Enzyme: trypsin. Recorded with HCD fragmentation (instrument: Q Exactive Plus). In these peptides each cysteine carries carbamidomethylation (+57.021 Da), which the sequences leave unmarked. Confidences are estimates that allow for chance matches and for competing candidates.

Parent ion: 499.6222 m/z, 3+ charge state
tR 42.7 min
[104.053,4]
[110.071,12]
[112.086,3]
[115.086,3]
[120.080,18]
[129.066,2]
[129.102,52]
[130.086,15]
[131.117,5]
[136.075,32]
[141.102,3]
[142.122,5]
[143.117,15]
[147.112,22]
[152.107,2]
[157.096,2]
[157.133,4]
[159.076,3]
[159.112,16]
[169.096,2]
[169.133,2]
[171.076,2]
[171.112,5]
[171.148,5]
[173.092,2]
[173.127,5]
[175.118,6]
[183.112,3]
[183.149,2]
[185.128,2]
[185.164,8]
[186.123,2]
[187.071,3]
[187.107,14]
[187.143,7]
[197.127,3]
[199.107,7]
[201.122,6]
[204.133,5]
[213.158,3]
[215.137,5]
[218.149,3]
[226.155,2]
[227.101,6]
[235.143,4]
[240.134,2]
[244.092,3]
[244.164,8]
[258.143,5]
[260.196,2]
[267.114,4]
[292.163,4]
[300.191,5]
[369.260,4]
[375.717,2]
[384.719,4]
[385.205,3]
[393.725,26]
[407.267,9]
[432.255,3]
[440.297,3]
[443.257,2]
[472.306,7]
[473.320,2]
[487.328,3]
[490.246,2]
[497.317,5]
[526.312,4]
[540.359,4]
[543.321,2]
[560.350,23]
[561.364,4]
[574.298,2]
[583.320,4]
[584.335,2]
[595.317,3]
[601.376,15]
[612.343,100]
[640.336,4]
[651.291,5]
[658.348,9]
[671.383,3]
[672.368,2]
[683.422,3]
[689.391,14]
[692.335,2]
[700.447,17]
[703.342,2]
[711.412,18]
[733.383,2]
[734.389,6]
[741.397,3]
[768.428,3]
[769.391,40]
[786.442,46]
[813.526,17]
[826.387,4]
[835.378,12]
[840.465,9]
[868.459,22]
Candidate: RIVAGDVPESLRGK [0.99]
Modified residues: none | Mass error: -1.5 ppm | Matched intensity: 45% | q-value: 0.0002
Annotation: 612.343 (b6), 129.102 (y1-H2O), 786.442 (y7), 393.725 (y7++), 560.350 (y5), 147.112 (y1), 711.412 (b7), 130.086 (y1-NH3), 689.391 (y6), 187.107 (y2-NH3), 497.317 (b5), 204.133 (y2), 384.719 (y7-H2O++), 583.320 (internal PESLR), 640.336 (internal PESLRG), 369.260 (b3), 244.092 (internal AGD), 671.383 (y6-H2O), 112.086 (immonium R-NH3), 440.297 (b4), 595.317 (b6-NH3), 768.428 (y7-H2O), 186.123 (y2-H2O), 443.257 (y8++), 543.321 (y5-NH3), 473.320 (y4), 672.368 (y6-NH3)